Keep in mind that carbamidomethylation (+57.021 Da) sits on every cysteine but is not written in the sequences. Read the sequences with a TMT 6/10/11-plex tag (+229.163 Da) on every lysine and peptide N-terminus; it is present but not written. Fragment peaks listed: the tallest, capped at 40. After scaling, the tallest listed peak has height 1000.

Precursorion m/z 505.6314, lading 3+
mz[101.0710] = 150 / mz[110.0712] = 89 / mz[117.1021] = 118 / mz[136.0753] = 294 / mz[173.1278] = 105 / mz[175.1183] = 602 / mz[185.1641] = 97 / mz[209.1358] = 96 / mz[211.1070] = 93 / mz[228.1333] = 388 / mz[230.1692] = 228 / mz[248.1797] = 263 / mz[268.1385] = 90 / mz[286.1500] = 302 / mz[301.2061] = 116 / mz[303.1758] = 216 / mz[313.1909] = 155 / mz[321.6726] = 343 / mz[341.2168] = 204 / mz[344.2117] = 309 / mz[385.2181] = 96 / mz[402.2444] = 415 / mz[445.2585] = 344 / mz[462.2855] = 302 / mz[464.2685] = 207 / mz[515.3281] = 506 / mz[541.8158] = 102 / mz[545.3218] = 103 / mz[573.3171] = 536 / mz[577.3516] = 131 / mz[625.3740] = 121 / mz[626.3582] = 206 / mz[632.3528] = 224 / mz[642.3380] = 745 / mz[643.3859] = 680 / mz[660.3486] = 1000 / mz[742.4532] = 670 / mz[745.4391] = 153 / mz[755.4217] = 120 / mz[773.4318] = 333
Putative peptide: NTQSIVQLVQR (prob. 99%)
Modifications: only the fixed ones
Formula: C62[13C]4H116N19[15N]O20
Monoisotopic mass: 1513.8779 Da
Error: -3.7 ppm
Explained intensity: 76%
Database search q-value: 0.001
Precursor neutral mass: 1513.872 Da
Termini: one end was not made by the enzyme
Stretches of unproven order: none
Annotation:
y1	175.1183
y2	303.1758
y3	402.2444
y4	515.3281
y5	643.3859
y6	742.4532
b1	344.2117
b2	445.2585
b3	573.3171
b4	660.3486
b5	773.4318
y2-NH3	286.1500
y3-NH3	385.2181
y5-NH3	626.3582
b4-H2O	642.3380
b5-H2O	755.4217
a3	545.3218
a4	632.3528
a5	745.4391
int(VQ)	228.1333
int(IVQ)	341.2168
imm Q	101.0710
intact tag	230.1692

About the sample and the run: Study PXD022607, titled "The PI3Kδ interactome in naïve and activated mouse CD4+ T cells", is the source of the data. The biological material was derived from Mus musculus. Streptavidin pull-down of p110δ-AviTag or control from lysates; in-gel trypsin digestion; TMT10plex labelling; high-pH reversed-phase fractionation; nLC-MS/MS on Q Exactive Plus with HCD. Experimental condition: material: CD4+ T cell blasts; extract: streptavidin affinity purification; mixed: p110δ-AviTag vs control pull-down, unstimulated vs TCR-stimulated. The protein sample was treated with trypsin for digestion. Note that the data were acquired on Q Exactive Plus with HCD fragmentation.